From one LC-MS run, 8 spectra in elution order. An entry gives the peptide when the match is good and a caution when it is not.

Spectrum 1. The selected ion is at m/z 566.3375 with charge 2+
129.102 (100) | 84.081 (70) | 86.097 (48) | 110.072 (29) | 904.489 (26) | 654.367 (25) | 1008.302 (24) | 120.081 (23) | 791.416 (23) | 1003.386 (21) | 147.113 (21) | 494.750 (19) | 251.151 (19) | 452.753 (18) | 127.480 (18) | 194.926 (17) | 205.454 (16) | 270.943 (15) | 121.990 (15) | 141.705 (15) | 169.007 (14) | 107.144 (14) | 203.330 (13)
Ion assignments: 147.11 is y1 +K, 654.37 is y5, 791.42 is y6 +H, 904.49 is y7 +L, 452.75 is y7(2+), 129.10 is y1-H2O, 84.08 is imm K-NH3, 86.10 is imm L/I, 110.07 is imm H, 120.08 is imm F
Possible peptides: {"KVLHFFNVK": "near certain"}
Modified residues: none
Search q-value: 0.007

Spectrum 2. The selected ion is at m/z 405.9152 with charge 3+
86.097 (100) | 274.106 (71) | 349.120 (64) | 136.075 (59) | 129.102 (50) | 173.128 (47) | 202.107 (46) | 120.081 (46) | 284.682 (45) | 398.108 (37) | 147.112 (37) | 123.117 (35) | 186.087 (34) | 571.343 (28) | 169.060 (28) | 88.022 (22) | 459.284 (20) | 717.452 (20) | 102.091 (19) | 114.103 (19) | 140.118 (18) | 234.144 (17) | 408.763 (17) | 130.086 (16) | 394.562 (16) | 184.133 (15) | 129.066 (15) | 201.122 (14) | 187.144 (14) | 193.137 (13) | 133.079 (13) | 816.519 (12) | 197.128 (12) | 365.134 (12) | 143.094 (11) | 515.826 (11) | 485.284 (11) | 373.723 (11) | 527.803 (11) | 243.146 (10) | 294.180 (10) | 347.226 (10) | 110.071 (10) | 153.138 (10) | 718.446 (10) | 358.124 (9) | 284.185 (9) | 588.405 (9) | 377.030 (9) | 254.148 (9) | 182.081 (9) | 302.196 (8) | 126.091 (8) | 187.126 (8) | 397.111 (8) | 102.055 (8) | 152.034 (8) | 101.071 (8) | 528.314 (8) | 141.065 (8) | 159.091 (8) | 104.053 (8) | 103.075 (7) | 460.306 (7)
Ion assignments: 147.11 is y1 +K, 234.14 is y2 +S, 347.23 is y3 +I, 460.31 is y4 +L, 588.41 is y5 +K, 717.45 is y6 +E, 816.52 is y7 +V, 408.76 is y7(2+), 459.28 is y8(2+) +T, 515.83 is y9(2+) +L, 186.09 is b2 +GQ, 129.10 is y1-H2O, 130.09 is y1-NH3, 571.34 is y10-NH3(2+), 169.06 is b2-NH3, 86.10 is imm L/I, 101.07 is imm Q, 102.06 is imm E
Possible peptides: {"GQLTVEKLISK": "near certain"}
Modified residues: none
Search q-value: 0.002

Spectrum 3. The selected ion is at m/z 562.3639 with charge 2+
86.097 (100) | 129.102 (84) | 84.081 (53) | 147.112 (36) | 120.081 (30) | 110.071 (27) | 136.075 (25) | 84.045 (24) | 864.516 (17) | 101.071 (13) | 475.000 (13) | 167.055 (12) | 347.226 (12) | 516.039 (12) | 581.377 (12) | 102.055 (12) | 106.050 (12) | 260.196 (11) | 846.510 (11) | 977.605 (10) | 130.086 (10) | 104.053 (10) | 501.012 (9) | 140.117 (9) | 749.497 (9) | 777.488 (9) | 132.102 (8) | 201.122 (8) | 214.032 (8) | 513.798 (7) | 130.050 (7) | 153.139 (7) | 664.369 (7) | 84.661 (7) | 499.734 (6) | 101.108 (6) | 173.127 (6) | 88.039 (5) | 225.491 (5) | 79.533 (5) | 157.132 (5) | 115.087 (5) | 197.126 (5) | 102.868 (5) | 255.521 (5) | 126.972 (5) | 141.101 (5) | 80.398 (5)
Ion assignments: 147.11 is y1 +K, 260.20 is y2 +L, 347.23 is y3 +S, 581.38 is b5, 777.49 is b7 +PV, 864.52 is b8 +S, 977.61 is b9 +L, 129.10 is y1-H2O, 130.09 is y1-NH3, 846.51 is b8-H2O, 749.50 is a7, 84.08 is imm K-NH3, 86.10 is imm L/I, 101.11 is imm K
Possible peptides: {"RLPLTPVSLK": "very likely"}
Modified residues: none
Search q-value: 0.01

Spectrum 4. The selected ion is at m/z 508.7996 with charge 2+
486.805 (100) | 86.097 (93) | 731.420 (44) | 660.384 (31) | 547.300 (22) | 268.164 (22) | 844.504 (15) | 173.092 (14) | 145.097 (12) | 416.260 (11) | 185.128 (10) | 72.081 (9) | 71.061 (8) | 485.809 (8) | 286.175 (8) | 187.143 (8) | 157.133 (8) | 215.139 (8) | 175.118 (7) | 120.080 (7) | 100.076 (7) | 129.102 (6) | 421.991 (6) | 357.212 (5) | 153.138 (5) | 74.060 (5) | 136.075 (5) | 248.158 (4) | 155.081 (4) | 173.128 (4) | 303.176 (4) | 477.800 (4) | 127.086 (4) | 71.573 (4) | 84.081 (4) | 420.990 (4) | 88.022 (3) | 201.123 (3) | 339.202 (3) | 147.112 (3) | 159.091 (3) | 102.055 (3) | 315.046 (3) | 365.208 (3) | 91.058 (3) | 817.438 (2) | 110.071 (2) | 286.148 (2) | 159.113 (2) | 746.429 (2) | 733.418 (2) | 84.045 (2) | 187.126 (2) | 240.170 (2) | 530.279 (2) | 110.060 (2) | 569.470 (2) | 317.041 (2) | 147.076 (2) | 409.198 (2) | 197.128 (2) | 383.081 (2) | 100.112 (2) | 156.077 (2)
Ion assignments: 175.12 is y1 +R, 303.18 is y2 +Q, 416.26 is y3 +I, 547.30 is y4 +M, 660.38 is y5 +L, 731.42 is y6 +A, 844.50 is y7 +I, 173.09 is b2 +AT, 286.18 is b3 +I, 357.21 is b4 +A, 286.15 is y2-NH3, 530.28 is y4-NH3, 155.08 is b2-H2O, 268.16 is b3-H2O, 339.20 is b4-H2O, 145.10 is a2, 157.13 is int(IA-CO), 185.13 is int(IA), 187.14 is int(TI-CO), 197.13 is int(TI-H2O), 215.14 is int(TI), 74.06 is imm T, 84.05 is imm Q-NH3, 86.10 is imm L/I
Possible peptides: {"ATIALMIQR": "near certain"}
Modified residues: none
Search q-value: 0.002

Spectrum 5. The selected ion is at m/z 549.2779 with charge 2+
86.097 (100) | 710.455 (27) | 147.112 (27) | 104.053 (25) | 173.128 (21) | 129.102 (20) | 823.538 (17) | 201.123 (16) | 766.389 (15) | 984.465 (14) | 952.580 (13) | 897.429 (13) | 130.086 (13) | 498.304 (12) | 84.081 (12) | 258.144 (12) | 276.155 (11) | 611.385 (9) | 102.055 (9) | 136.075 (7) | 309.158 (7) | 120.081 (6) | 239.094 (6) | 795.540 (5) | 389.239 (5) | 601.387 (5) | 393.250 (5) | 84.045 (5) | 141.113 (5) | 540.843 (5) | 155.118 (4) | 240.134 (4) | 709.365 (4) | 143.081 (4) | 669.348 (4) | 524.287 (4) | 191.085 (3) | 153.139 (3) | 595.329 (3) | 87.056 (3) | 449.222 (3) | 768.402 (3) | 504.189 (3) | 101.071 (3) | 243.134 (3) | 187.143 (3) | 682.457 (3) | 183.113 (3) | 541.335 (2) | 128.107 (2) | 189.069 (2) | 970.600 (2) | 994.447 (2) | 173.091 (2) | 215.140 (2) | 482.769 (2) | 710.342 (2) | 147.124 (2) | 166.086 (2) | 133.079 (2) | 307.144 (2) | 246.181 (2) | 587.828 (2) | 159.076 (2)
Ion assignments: 147.11 is y1 +K, 246.18 is y2 +V, 393.25 is y3 +F, 524.29 is y4 +M, 595.33 is y5 +A, 709.37 is y6 +N, 766.39 is y7 +G, 897.43 is y8 +M, 449.22 is y8(2+), 984.47 is y9 +S, 201.12 is b2 +LS, 129.10 is y1-H2O, 130.09 is y1-NH3, 183.11 is b2-H2O, 173.13 is a2, 189.07 is int(MG), 84.08 is imm K-NH3, 86.10 is imm L/I, 87.06 is imm N, 104.05 is imm M, 120.08 is imm F
Possible peptides: {"LSMGNAMFVK": "near certain"}
Modified residues: none
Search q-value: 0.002

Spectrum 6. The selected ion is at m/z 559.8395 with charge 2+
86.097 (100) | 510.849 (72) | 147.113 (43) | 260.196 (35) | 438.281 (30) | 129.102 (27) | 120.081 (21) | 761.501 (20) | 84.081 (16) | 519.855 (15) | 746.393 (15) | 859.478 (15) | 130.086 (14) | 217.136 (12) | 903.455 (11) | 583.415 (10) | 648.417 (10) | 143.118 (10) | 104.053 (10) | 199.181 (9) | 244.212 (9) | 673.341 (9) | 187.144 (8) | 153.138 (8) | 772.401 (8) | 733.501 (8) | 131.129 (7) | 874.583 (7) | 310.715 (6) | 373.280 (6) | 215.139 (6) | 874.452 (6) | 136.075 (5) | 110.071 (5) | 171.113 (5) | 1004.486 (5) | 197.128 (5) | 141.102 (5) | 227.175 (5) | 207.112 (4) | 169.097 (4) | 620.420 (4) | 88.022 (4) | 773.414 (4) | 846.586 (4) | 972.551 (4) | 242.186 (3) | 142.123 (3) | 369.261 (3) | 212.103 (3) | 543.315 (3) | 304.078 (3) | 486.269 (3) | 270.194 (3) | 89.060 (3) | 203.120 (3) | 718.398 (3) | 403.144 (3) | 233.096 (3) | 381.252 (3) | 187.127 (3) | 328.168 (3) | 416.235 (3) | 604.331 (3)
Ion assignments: 147.11 is y1 +K, 260.20 is y2 +L, 373.28 is y3 +L, 242.19 is b2 +KI, 746.39 is b6, 859.48 is b7 +L, 129.10 is y1-H2O, 130.09 is y1-NH3, 718.40 is a6, 84.08 is imm K-NH3, 86.10 is imm L/I, 110.07 is imm H, 120.08 is imm F, 136.08 is imm Y
Possible peptides: {"KIFYGHLLK": "toss-up", "SNLRM[Oxidation]KIIK": "long shot", "SVRQQFLLK": "long shot"}
The fragments do not clearly separate these candidates.

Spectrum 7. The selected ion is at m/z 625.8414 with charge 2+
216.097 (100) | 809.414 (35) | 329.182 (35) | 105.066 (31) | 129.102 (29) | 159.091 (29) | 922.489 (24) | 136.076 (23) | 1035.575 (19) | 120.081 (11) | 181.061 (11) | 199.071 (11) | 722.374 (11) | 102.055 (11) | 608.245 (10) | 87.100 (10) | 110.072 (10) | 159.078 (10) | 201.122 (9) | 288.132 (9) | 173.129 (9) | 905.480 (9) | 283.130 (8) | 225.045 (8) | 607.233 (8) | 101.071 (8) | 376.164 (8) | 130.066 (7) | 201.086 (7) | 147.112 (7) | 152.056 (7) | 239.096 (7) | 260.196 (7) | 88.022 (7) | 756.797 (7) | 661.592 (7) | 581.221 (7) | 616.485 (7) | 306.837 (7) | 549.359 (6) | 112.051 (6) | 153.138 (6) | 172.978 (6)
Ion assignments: 147.11 is y1 +K, 260.20 is y2 +L, 722.37 is y6, 809.41 is y7 +S, 922.49 is y8 +L, 1035.58 is y9 +L, 216.10 is b2 +SQ, 329.18 is b3 +L, 129.10 is y1-H2O, 905.48 is y8-NH3, 199.07 is b2-NH3, 173.13 is int(LS-CO), 201.12 is int(LS), 101.07 is imm Q, 120.08 is imm F
Possible peptides: {"SQLLSSNNFLK": "near certain"}
Modified residues: none
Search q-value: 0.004

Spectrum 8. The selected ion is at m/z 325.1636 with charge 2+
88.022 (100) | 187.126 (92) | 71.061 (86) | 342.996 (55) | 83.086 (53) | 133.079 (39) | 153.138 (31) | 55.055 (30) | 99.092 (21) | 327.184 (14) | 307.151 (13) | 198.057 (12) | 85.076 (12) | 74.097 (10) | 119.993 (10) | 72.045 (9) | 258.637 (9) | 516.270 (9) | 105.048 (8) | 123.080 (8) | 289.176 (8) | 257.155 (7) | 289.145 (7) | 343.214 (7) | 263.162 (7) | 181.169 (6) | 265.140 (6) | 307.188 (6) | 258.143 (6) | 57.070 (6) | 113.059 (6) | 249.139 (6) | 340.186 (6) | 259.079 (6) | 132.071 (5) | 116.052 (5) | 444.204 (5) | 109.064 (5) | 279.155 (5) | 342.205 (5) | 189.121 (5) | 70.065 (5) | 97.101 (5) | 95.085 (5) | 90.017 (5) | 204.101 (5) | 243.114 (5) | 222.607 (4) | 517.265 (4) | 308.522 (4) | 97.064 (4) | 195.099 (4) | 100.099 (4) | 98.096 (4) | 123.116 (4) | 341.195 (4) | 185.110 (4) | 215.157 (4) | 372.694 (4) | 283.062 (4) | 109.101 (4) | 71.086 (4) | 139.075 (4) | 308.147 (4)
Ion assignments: -
Possible peptides: no peptide assigned

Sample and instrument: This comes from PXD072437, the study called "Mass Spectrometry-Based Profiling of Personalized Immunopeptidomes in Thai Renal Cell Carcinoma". Source organism: Homo sapiens. A protease was not used on the sample before the peptides were measured. MS/MS acquired on Q Exactive HF.